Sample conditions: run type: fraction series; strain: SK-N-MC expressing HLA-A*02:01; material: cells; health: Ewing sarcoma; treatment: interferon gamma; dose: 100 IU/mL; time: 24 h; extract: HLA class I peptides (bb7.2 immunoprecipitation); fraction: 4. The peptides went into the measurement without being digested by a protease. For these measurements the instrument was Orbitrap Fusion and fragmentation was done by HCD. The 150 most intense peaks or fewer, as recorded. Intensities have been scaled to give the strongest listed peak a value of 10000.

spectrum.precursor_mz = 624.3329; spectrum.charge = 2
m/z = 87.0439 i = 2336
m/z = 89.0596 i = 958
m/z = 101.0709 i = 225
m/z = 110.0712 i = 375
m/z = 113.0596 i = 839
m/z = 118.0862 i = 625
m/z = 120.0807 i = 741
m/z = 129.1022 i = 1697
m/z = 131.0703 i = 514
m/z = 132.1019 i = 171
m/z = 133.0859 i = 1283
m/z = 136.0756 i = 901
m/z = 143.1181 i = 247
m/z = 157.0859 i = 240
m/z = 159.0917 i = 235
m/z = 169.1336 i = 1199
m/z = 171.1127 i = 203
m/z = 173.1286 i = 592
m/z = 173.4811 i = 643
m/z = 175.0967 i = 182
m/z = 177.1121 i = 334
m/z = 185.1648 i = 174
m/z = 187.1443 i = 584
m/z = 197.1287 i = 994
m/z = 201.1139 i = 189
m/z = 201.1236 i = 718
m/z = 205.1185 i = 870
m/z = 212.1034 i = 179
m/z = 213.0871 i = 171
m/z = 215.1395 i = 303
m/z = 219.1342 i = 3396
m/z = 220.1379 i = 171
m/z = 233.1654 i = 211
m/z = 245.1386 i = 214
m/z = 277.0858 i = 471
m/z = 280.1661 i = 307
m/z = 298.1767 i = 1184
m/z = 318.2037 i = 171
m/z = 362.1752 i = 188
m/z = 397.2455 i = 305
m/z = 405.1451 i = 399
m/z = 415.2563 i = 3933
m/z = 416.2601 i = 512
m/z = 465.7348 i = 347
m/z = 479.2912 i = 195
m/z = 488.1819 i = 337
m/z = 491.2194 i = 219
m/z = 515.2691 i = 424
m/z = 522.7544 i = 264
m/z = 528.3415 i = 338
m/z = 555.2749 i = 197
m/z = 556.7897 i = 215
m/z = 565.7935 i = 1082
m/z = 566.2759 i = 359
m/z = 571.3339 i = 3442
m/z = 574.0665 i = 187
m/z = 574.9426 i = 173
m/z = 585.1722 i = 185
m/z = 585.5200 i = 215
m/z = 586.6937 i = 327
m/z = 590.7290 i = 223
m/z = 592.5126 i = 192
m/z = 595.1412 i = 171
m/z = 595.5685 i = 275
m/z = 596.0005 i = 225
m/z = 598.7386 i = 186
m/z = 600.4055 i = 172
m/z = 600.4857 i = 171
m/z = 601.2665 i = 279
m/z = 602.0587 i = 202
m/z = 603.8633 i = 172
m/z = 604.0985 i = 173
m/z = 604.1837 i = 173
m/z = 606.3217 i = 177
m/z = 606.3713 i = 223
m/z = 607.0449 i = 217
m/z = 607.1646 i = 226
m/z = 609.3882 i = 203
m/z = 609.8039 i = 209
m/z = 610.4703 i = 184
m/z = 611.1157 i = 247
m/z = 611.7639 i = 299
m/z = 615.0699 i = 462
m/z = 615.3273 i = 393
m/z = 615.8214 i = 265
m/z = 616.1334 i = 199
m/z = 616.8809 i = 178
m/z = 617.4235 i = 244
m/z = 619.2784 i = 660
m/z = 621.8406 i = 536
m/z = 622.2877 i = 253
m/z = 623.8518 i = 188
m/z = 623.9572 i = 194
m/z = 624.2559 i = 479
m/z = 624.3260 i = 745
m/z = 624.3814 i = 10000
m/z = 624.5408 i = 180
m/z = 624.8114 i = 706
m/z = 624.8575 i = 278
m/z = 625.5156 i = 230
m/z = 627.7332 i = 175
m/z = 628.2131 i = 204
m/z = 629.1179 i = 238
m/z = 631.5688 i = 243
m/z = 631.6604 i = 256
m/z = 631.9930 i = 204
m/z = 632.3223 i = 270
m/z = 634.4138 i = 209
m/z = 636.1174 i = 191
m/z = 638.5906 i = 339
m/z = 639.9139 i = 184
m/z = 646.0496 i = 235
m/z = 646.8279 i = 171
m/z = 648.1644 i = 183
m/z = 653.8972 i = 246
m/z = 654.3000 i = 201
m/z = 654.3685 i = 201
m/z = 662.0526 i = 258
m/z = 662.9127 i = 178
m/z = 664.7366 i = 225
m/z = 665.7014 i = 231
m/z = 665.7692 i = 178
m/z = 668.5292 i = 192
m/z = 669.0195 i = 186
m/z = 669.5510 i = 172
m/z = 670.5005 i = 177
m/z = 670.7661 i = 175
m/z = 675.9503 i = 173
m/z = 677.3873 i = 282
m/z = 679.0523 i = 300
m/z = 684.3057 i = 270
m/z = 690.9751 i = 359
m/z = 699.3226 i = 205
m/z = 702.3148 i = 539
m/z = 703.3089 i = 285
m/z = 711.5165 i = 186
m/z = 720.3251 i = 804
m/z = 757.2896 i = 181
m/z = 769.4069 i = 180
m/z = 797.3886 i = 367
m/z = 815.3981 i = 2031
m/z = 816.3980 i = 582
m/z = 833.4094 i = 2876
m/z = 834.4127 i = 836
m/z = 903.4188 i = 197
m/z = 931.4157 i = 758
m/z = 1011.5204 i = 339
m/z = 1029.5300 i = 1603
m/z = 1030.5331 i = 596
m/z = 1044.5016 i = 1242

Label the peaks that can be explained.
immonium Q: 101.0709
y1: 118.0862
a2: 187.1443
b2-H2O: 197.1287
y2-H2O: 201.1236
b2: 215.1395
y2: 219.1342
y2 13C: 220.1379
b3-CH4SO: 298.1767
y3: 318.2037
b3: 362.1752
y4-H2O: 397.2455
M[+15.9949]EQ internal: 405.1451
y4: 415.2563
y4 13C: 416.2601
b4: 491.2194
y5: 528.3415
b5-CH4SO: 555.2749
b5-H2O: 601.2665
prec-H2O++: 615.3273
prec-NH3++: 615.8214
b5: 619.2784
b6-H2O: 702.3148
b6: 720.3251
b7-CH4SO: 769.4069
b7-H2O: 815.3981
b7-H2O 13C: 816.3980
b7: 833.4094
b7 13C: 834.4127
b9-H2O: 1011.5204
b9: 1029.5300
b9 13C: 1030.5331

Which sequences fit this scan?
TLM[+15.9949]EQTLPVTV (confident, 99%)

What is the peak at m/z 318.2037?
The identity of the m/z 318.2037 peak is y3: the last 3 residues (VTV), charge 1+.